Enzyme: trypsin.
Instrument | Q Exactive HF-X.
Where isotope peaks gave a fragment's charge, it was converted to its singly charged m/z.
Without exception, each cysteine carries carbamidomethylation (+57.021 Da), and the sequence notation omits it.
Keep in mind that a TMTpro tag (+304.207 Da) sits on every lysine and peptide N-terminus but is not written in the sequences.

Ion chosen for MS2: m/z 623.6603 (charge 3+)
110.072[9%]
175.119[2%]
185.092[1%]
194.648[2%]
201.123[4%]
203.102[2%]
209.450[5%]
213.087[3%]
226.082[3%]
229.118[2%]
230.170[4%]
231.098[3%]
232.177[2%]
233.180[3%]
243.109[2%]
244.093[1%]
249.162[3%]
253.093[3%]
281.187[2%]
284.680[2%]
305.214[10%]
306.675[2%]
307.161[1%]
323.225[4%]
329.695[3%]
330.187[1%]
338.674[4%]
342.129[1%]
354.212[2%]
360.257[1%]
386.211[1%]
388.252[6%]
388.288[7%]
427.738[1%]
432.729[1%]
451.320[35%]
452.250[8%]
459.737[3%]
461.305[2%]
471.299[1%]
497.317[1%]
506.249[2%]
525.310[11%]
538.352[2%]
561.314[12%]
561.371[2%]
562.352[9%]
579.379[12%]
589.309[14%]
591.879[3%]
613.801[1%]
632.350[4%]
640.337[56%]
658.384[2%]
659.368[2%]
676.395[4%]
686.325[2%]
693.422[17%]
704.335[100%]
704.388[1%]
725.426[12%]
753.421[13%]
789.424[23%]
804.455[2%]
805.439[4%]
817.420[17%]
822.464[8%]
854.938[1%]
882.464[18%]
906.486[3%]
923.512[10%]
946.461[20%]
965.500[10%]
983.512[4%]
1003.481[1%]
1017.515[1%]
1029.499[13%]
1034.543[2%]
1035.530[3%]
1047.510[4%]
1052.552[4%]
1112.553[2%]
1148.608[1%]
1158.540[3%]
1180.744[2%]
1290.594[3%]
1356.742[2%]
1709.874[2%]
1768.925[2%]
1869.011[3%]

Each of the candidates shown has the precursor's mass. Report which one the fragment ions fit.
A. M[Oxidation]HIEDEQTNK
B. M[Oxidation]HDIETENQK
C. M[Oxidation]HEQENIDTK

B. A count of matched b and y ions gives 5 for A, 13 for B and 3 for C.

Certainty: 0.99
Fragment annotation:
110.072 Imm-H
201.123 DI-CO internal
203.102 ET-CO internal
213.087 ET-H2O internal
226.082 EN-H2O internal
229.118 DI internal
231.098 ET internal
243.109 NQ internal
244.093 EN internal
253.093 HD internal
305.214 whole tag
451.320 y1
452.250 b1
525.310 b2-CH4SO
561.314 a2
561.371 y2-H2O
562.352 y2-NH3
579.379 y2
589.309 b2
640.337 b3-CH4SO
676.395 y3-NH3
686.325 b3-H2O
693.422 y3
704.335 b3
753.421 b4-CH4SO
789.424 a4
804.455 y4-H2O
805.439 y4-NH3
817.420 b4
822.464 y4
882.464 b5-CH4SO
906.486 y5-NH3
923.512 y5
946.461 b5
983.512 b6-CH4SO
1029.499 b6-H2O
1034.543 y6-H2O
1035.530 y6-NH3
1047.510 b6
1052.552 y6
1112.553 b7-CH4SO
1148.608 y7-NH3
1158.540 b7-H2O
1290.594 b8